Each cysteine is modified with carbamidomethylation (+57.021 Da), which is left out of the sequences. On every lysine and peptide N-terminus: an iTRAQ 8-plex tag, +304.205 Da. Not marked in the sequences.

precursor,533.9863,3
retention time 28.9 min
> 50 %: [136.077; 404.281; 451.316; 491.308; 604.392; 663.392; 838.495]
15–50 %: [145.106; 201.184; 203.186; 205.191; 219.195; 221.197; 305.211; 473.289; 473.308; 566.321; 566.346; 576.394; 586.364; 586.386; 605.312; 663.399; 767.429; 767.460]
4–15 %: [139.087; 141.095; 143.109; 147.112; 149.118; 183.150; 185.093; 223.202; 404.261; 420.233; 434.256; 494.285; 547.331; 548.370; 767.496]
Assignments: {"451.316": "y1", "566.346": "y2", "663.399": "y3", "404.281": "b1", "491.308": "b2", "604.392": "b3", "767.460": "b4", "838.495": "b5", "473.308": "b2-18", "586.386": "b3-18", "576.394": "a3", "136.077": "imm. Y", "305.211": "intact tag"}
Leading candidate: VSIYAVPDK
ID confidence: secure, 99%
Modified residues: only the fixed ones | Elemental formula: C60[13C]14H122N16[15N]2O20 | Precursor mass error: -7.6 ppm | Matched intensity: 58% | Cleavages seen: 8 of 8 | From protein: Aminopeptidase (ERAP1, A0ABI7WVQ6) | Residues: 303-311 | Observed mass: 1598.937 Da | Residues whose order the peaks leave open: none

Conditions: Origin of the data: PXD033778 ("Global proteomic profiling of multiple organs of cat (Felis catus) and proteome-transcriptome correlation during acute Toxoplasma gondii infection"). This one is from Felis catus. Experimental condition: time: 7 days post-infection. Proteolysis: trypsin. Data acquired on TripleTOF 5600.